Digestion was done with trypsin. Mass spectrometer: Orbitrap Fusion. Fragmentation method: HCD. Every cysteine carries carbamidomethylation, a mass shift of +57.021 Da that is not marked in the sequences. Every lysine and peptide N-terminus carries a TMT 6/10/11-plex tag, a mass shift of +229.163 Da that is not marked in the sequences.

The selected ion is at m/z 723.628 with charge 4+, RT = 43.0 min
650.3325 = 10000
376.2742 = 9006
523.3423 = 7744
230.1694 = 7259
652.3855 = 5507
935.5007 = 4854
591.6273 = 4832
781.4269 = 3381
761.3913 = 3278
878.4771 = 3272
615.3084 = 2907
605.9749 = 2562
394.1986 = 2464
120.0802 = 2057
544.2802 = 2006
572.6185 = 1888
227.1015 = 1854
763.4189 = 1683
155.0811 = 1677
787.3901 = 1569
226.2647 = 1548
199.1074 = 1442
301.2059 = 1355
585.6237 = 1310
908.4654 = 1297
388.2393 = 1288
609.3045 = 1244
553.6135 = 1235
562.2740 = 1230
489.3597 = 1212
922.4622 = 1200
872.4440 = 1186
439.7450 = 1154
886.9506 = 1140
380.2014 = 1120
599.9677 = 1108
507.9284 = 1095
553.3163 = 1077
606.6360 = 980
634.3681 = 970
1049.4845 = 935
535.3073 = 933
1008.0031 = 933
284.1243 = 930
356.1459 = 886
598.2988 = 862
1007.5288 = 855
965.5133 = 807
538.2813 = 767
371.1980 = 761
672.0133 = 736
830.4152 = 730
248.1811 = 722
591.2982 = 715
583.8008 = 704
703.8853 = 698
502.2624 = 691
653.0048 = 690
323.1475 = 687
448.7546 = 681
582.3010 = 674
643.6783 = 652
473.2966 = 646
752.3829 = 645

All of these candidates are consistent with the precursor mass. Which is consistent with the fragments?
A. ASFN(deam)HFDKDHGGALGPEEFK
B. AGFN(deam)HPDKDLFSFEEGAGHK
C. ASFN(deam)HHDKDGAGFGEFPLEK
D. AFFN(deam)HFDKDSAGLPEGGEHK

Answer: A
How many b and y ions match? 25 for A, 2 for B, 9 for C and 2 for D.

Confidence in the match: near certain
Assignments:
- y1, 376.2742
- y2, 523.3423
- y3, 652.3855
- y4, 781.4269
- y5, 878.4771
- y5(2+), 439.7450
- y6, 935.5007
- b1, 301.2059
- b2, 388.2393
- b3, 535.3073
- b4, 650.3325
- b5, 787.3901
- b5(2+), 394.1986
- b7, 1049.4845
- b8(2+), 703.8853
- b9(2+), 761.3913
- b9(3+), 507.9284
- b10(3+), 553.6135
- b11(3+), 572.6185
- b12(2+), 886.9506
- b12(3+), 591.6273
- b13(2+), 922.4622
- b13(3+), 615.3084
- b14(3+), 653.0048
- b15(3+), 672.0133
- y3-H2O, 634.3681
- y4-H2O, 763.4189
- b9-H2O(2+), 752.3829
- GP internal, 155.0811
- PE-CO internal, 199.1074
- PE internal, 227.1015
- GPE internal, 284.1243
- HGGA internal, 323.1475
- PEE internal, 356.1459
- F immonium, 120.0802
- intact tag, 230.1694